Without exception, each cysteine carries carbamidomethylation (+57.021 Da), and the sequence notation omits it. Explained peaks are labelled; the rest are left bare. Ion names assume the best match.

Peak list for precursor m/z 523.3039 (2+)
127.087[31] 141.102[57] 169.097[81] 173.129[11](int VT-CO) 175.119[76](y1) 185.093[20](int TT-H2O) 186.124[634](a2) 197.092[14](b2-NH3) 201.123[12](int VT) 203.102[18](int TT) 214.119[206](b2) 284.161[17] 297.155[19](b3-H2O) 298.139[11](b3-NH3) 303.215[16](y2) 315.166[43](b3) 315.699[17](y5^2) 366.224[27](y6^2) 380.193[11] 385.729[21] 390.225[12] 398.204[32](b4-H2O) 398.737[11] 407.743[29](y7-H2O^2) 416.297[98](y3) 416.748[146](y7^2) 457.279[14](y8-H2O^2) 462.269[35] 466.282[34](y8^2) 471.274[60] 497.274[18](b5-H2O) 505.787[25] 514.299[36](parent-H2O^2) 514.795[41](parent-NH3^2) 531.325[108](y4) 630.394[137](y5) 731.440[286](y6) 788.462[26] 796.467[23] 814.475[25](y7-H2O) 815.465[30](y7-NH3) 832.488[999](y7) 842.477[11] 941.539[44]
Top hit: NVTTVDLKR (almost certain)
Mods: none | Monoisotopic mass: 1044.5928 Da | Share of listed intensity explained: 87% | Bonds covered: 8 of 8 | Observed mass: 1044.593 Da

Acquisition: Species: Homo sapiens. Ions fragmented via HCD.